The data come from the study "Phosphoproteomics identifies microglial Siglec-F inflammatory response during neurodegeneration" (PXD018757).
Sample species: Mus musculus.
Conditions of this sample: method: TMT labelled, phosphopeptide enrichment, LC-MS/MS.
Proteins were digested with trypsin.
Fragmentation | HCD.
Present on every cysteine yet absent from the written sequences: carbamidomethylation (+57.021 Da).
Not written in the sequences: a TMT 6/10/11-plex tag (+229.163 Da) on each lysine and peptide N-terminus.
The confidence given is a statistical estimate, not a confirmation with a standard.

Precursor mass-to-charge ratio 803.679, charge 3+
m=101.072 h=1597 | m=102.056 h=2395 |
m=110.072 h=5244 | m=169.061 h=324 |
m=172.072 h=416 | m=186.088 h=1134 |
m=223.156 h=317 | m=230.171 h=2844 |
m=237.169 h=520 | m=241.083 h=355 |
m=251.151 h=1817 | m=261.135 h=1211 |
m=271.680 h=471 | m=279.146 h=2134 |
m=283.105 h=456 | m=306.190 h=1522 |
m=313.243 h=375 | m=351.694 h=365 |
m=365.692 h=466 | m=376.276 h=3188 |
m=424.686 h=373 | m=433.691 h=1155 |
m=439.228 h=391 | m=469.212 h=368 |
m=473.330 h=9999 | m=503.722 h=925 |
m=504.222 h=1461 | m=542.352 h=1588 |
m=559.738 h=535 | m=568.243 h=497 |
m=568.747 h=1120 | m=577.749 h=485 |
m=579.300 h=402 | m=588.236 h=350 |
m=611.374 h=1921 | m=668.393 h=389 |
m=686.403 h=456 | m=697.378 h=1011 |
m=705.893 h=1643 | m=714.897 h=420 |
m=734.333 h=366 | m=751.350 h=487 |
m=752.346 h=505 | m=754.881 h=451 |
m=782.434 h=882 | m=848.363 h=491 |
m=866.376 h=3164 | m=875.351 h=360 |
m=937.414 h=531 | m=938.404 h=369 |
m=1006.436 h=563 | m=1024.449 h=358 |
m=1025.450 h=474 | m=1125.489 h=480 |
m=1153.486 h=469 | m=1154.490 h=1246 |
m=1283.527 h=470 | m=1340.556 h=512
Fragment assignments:
m/z 376.276: y1
m/z 668.393: y3
m/z 782.434: y4
m/z 1025.450: y5
m/z 1154.490: y6
m/z 577.749: y6^2+
m/z 1283.527: y7
m/z 504.222: y5-18^2+
m/z 568.747: y6-18^2+
m/z 102.056: imm(E)
m/z 230.171: whole tag
Peptide call: EDRT[+79.9663]PM[+15.9949]AEEY[+79.9663]NEYK
Confidence: moderate, 70%
Other possibilities: EDRT[+79.9663]PM[+15.9949]AEEYNEY[+79.9663]K (very low, 15%)
Taxon: Mus musculus | Measured neutral mass: 2408.015 Da